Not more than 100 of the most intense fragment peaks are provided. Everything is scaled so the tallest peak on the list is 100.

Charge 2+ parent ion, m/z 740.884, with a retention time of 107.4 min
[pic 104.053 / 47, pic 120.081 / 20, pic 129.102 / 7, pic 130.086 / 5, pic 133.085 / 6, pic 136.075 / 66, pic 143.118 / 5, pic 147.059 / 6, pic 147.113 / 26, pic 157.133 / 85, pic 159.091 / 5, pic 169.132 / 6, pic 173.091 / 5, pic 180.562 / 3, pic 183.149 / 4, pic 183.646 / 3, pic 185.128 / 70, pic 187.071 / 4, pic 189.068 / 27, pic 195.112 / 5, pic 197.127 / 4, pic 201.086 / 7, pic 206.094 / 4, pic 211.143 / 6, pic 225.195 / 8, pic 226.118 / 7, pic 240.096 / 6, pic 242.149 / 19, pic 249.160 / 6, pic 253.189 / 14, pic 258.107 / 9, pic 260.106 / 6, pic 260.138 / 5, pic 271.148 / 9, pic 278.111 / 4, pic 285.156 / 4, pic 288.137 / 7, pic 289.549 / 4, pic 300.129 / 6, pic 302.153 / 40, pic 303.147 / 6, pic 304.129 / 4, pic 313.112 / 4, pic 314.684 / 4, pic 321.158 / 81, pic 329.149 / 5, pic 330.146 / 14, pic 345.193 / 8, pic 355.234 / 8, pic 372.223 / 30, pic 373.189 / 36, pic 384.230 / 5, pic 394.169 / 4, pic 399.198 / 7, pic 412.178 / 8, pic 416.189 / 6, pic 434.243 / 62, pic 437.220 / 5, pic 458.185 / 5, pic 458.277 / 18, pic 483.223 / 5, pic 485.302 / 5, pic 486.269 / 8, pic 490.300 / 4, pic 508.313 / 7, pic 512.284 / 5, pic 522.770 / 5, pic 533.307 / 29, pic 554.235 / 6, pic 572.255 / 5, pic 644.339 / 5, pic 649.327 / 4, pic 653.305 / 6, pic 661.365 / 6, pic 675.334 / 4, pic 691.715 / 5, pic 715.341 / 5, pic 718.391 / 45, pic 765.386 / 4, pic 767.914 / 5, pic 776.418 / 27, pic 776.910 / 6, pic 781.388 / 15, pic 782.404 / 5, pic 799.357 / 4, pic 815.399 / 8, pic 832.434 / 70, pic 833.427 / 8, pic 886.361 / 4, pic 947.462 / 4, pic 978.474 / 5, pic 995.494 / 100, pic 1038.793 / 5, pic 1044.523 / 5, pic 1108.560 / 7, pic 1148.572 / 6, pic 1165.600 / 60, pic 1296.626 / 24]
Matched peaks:
* 995.49 = y8
* 157.13 = a2
* 321.16 = y2
* 185.13 = b2
* 832.43 = y7
* 136.08 = imm Y
* 434.24 = y3
* 1165.60 = y10
* 104.05 = imm M
* 718.39 = y6
* 302.15 = internal LMG
* 373.19 = b4
* 533.31 = y4
* 189.07 = internal MG
* 147.11 = y1
* 1296.63 = y11
* 458.28 = a5
* 815.40 = y7-NH3
* 486.27 = b5
* 345.19 = a4
* 288.14 = internal LC(+71.04)
* 399.20 = internal NGQV
* 129.10 = y1-H2O
* 1148.57 = y10-NH3
* 300.13 = internal NGQ
* 303.15 = y2-H2O
* 661.37 = y5
* 644.34 = y5-NH3
* 130.09 = y1-NH3
* 978.47 = y8-NH3
* 278.11 = internal YN
* 304.13 = y2-NH3
* 285.16 = internal GQV
* 649.33 = b6
Sequence: ALMGLYNGQVLC(+71.04)K (probable)
PTMs: propionamide on C12
Elemental formula: C65H109N17O18S2
Monoisotopic mass: 1479.7578 Da
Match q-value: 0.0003
Organism: Mus musculus
Stretches of unproven order: A1-L2

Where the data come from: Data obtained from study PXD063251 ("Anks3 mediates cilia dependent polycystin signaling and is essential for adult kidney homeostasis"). The biological source of the sample is Mus musculus. The study asks how Anks3 mediates cilia-dependent polycystin signaling in the kidney. Anks3 was immunoprecipitated from primary kidney cell cultures of an inducible Pkd1 conditional mouse line, with (Pkd1 knockout) or without (wild type) in vitro doxycycline induction, three mice each. The Anks3 interactors and phosphorylation changes were compared by label-free proteomics. Sample details: strain: Pkd1 flox/flox; Pax8rtTA; TetOCre; material: primary kidney cell culture; extract: anti-Anks3 immunoprecipitate, 75 kDa gel band. The digest was prepared with trypsin. The instrument in this experiment was Q Exactive Plus.